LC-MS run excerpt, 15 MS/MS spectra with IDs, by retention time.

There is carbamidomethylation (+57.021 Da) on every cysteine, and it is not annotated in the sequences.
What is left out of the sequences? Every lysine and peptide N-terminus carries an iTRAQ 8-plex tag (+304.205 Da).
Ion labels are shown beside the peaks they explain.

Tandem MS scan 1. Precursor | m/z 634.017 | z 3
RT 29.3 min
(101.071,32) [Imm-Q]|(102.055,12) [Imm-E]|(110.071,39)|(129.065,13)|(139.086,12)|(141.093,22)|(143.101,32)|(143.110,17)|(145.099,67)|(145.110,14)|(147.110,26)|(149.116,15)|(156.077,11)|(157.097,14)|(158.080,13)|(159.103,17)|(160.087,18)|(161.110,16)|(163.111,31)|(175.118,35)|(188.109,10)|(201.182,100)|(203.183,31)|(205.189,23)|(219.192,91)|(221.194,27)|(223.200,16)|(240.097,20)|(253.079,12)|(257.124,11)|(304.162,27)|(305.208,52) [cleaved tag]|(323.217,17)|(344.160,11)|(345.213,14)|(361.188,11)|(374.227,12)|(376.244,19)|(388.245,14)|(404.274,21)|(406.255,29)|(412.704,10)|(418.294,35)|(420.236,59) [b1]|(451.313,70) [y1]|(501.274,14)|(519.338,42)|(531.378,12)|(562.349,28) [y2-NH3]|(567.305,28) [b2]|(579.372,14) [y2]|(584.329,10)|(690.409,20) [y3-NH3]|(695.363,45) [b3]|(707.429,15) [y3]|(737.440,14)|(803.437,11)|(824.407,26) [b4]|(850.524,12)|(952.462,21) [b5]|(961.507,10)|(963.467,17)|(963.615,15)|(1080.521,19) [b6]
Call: DFQEQQLQQK (99%)

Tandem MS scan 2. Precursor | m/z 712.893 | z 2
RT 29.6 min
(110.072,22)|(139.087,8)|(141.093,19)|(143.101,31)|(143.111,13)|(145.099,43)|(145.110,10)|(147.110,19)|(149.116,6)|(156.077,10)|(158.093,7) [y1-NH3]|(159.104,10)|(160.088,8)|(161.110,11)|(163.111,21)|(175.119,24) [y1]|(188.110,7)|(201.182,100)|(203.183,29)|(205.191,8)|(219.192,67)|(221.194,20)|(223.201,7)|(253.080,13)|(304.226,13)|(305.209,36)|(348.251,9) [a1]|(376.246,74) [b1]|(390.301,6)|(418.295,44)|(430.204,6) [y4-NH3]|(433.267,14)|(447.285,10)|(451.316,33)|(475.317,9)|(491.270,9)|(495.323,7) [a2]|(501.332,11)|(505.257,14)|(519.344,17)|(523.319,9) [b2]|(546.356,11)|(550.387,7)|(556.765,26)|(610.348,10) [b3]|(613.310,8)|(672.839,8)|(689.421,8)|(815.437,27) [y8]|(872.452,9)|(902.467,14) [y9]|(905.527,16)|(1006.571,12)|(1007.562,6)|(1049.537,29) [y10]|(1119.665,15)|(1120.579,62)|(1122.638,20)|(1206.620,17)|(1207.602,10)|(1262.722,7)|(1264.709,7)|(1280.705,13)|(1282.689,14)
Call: AFSPATVNTGR (90%)

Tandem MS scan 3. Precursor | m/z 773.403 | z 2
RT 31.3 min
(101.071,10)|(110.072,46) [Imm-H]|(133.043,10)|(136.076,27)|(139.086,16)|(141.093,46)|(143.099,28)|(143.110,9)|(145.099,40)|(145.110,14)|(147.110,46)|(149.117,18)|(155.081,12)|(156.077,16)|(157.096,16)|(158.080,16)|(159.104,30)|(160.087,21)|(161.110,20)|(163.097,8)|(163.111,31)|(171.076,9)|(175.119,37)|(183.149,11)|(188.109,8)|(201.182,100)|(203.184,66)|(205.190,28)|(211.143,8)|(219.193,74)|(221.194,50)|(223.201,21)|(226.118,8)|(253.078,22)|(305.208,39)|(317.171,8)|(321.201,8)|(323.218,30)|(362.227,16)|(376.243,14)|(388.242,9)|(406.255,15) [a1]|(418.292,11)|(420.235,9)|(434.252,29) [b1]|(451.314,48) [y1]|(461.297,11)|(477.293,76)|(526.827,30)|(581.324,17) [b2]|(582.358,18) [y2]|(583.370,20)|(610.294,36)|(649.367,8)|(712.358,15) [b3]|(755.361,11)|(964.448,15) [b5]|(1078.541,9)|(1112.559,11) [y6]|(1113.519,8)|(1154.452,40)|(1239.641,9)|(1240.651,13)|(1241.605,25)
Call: EFMHDMK (90%)

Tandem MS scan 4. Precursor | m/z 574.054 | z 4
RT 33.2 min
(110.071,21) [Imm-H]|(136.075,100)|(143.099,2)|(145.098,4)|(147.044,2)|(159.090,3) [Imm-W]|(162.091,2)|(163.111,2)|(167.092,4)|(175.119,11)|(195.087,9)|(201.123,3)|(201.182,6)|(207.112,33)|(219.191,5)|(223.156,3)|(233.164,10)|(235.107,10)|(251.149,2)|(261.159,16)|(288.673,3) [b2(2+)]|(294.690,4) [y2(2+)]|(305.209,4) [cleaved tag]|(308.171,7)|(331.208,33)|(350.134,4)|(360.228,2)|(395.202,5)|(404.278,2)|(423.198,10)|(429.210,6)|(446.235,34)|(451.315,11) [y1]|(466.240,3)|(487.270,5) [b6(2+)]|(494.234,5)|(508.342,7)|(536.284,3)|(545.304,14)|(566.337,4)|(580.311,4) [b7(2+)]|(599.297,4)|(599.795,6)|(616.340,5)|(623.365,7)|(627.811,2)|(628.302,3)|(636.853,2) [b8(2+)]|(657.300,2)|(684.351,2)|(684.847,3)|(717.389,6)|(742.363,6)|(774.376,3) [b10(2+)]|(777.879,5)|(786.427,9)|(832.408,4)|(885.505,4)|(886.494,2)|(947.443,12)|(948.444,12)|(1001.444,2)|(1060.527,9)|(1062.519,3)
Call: RDPSVNWICDASHK (90%)

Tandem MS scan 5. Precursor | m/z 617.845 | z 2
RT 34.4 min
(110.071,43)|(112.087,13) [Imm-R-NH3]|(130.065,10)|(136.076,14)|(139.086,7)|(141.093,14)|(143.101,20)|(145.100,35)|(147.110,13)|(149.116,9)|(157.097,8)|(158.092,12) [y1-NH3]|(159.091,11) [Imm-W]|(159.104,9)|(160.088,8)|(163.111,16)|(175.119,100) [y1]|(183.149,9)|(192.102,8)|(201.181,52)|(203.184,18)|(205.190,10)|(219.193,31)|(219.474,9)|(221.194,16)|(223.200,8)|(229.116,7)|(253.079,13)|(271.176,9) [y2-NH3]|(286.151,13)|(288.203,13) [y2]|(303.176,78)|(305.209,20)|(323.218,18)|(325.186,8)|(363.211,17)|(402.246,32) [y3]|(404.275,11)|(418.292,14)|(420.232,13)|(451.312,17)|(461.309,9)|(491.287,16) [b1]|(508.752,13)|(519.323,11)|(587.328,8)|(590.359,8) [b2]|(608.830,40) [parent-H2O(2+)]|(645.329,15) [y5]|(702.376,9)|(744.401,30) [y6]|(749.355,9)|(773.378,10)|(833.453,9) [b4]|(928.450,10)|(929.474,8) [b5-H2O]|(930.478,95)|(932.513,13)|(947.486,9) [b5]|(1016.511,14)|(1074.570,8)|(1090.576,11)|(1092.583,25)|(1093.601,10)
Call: WVQDNIR (90%)

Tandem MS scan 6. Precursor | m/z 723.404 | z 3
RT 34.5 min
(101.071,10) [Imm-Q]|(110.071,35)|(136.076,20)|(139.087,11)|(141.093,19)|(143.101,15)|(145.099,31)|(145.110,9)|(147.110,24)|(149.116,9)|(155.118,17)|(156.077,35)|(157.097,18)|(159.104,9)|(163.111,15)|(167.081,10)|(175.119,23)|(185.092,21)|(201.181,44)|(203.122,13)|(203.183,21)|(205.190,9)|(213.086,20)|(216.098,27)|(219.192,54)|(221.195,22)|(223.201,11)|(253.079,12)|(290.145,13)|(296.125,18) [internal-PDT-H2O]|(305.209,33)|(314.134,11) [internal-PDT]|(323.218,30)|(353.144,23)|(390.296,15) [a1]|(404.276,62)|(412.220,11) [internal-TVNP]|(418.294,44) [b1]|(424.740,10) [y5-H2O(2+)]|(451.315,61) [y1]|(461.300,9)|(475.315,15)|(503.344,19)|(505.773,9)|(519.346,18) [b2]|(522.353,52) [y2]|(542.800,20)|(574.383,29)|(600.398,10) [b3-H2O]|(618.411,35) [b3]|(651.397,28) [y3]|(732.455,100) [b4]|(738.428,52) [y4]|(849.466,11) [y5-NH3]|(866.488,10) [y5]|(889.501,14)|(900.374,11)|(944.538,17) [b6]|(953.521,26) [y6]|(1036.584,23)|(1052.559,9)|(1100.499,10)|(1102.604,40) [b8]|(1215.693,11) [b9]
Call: LTVNPDTGLSQSEAK (99%)

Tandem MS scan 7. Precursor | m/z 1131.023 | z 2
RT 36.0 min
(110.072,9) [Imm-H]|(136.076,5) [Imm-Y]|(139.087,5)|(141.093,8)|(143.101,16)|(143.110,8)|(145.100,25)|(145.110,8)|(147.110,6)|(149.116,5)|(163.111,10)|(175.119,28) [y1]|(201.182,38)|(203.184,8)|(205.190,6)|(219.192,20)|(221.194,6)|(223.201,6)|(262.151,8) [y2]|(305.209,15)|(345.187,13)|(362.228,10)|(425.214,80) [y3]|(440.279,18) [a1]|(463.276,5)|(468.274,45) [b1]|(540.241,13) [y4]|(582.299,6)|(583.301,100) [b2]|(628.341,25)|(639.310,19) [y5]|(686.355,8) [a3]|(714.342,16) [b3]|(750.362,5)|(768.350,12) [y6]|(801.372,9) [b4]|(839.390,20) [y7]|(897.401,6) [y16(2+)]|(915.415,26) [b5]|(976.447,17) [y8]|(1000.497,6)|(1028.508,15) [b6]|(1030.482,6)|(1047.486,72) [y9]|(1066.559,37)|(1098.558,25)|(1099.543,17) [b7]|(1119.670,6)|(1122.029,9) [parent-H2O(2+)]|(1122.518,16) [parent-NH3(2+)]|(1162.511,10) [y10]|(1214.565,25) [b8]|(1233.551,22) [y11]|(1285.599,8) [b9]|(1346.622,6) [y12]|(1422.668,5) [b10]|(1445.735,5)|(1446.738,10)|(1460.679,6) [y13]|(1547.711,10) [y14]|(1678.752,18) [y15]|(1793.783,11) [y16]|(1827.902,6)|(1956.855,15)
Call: YDMSNIADAHAEVDYSR (99%)

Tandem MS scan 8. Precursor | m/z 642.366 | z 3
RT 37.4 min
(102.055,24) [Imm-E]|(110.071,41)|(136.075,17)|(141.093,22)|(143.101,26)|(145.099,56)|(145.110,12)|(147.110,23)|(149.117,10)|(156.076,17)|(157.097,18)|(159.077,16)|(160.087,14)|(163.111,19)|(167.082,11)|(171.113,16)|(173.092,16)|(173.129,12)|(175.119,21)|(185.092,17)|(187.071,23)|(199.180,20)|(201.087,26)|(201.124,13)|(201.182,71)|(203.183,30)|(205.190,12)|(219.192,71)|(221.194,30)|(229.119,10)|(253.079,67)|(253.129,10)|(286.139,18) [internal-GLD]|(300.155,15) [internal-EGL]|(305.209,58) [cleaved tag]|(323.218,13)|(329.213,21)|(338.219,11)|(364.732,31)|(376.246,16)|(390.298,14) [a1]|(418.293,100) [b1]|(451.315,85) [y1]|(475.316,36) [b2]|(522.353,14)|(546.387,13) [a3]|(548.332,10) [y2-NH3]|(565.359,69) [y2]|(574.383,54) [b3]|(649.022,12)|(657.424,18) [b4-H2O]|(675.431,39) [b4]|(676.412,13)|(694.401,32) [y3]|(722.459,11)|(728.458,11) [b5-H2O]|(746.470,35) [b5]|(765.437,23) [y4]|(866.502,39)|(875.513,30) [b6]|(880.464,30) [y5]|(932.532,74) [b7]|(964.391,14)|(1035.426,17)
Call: LGVTAEGLDAENK (99%)

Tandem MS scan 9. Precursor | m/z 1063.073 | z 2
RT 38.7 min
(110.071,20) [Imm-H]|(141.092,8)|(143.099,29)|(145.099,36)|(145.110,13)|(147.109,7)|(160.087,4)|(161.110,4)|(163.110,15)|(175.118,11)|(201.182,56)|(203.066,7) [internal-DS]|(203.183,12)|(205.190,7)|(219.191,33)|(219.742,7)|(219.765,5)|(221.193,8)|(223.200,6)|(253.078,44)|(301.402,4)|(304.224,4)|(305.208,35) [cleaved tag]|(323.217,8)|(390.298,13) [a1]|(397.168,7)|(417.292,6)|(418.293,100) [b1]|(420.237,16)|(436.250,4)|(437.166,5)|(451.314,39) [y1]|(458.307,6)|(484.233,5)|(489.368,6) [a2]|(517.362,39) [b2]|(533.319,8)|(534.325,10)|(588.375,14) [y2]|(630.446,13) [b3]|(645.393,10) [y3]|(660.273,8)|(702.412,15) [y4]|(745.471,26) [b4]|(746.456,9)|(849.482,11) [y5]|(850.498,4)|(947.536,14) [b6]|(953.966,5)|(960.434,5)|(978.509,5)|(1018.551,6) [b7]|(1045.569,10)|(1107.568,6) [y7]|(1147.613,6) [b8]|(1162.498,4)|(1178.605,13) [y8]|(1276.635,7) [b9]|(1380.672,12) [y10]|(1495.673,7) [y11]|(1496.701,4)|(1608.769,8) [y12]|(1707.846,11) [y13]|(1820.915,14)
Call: IVLDSDAEEFGGHK (99%)

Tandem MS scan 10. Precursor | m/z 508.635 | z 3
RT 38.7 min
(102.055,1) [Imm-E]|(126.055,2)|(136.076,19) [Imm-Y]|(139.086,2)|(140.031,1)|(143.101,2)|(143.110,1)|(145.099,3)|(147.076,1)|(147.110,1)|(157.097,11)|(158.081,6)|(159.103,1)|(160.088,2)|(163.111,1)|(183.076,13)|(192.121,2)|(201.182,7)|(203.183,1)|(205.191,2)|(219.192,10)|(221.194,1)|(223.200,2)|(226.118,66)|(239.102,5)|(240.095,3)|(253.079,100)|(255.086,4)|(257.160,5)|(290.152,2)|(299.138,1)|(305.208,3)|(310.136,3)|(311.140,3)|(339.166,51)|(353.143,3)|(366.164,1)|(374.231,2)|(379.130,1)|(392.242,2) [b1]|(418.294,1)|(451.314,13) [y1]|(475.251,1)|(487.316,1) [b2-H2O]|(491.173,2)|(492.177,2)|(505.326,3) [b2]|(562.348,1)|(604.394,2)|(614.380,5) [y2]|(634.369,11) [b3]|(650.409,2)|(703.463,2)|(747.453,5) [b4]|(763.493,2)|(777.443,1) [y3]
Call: SLELYYK (90%)

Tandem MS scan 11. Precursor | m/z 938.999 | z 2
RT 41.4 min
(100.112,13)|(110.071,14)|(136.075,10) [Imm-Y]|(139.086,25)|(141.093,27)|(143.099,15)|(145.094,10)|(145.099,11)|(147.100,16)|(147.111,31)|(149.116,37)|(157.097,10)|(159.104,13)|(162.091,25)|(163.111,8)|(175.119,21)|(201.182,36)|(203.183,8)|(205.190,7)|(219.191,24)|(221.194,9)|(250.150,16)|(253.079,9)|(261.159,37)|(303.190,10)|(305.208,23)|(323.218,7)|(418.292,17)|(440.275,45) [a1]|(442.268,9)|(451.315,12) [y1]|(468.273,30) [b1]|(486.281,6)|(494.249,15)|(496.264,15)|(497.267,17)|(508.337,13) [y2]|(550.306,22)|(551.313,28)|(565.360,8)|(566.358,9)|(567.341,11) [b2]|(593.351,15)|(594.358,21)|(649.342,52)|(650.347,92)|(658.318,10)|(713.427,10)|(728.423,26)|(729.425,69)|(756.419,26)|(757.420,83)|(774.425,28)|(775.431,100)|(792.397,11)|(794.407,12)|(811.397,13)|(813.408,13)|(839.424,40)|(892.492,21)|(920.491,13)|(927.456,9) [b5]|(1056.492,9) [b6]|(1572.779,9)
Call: YVCAEELAEGK (90%)

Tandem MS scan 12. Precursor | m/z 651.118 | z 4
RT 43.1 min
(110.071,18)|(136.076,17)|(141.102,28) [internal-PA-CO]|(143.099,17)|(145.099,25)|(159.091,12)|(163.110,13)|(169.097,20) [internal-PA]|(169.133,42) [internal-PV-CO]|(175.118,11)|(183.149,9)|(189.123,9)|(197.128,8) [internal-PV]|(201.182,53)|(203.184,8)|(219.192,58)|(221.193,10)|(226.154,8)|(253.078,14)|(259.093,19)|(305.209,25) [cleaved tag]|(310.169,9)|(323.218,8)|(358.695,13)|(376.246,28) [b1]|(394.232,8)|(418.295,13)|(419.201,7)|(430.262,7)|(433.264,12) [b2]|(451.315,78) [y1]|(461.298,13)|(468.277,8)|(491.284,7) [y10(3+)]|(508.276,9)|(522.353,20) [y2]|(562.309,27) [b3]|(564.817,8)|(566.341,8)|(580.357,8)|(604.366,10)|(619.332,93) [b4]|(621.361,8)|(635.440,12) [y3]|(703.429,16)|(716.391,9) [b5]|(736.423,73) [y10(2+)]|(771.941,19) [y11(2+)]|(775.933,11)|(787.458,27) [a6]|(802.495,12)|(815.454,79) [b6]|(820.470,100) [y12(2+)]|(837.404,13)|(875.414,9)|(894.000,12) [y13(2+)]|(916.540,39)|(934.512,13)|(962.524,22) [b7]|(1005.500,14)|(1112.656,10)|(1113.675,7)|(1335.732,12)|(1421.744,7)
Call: AGEGPVFPAPLREPEDLAK (99%)

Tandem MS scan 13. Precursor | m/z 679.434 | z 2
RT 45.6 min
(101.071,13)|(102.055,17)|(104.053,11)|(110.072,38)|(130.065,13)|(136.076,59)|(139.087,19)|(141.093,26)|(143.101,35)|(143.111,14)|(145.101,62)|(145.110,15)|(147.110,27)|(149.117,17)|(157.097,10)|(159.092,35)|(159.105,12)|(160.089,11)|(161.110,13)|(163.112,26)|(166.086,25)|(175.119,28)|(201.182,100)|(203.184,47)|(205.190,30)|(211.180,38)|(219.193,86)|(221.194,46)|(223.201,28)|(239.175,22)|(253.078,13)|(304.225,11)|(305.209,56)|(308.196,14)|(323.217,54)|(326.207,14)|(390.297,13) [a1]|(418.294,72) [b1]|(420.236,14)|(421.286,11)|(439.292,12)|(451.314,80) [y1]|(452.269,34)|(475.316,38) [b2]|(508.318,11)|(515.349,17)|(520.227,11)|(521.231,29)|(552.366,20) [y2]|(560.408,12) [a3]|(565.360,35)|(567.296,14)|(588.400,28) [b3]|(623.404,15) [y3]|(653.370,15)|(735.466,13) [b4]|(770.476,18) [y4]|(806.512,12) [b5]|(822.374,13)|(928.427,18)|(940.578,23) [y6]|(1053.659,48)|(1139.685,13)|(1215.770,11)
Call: LGIFATK (99%)

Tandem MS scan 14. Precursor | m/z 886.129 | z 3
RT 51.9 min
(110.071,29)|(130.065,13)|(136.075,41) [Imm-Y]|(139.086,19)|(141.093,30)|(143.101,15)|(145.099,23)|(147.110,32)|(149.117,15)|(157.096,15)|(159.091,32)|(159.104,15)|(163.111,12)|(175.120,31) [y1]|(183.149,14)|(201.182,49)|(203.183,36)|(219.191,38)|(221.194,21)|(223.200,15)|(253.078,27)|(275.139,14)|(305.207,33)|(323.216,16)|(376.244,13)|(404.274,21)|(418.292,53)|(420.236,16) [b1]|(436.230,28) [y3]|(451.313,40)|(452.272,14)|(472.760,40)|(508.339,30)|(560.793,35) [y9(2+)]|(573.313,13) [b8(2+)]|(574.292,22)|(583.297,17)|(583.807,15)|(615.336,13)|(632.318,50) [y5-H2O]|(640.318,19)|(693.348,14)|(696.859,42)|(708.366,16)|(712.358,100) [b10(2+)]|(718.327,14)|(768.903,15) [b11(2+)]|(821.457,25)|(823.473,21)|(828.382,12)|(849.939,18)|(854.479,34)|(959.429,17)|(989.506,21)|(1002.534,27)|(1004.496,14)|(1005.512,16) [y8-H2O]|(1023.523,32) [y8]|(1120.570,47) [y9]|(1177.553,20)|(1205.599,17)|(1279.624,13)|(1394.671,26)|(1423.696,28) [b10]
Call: DAIRDGNVYDIPPLYVDFNR (90%)

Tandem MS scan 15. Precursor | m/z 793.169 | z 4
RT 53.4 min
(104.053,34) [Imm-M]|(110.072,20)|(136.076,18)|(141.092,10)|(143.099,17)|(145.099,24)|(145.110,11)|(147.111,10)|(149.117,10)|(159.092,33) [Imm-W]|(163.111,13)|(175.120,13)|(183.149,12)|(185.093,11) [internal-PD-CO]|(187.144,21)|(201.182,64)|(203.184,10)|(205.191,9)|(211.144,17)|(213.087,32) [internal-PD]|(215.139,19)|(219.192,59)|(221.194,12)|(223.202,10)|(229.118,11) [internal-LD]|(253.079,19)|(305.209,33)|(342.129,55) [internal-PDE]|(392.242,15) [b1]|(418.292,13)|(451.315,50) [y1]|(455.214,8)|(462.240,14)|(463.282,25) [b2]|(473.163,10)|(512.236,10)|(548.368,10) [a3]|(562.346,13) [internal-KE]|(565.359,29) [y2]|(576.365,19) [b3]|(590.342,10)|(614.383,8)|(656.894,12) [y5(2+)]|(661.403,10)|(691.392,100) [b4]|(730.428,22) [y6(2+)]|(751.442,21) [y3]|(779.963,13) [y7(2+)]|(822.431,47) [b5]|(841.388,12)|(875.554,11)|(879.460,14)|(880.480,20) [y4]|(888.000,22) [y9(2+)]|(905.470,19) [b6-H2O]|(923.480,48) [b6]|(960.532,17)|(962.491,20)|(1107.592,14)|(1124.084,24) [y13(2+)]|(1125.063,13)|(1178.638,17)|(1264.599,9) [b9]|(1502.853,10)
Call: SALDMTPDEMSEVFKEWNK (90%)

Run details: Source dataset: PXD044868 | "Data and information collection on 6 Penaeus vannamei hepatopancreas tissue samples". The material is from Penaeus vannamei. Sample conditions: material: hepatopancreas; treatment: white spot syndrome virus infection; time: 12 h post infection. Protease for the digest: trypsin. Recorded on Q Exactive HF.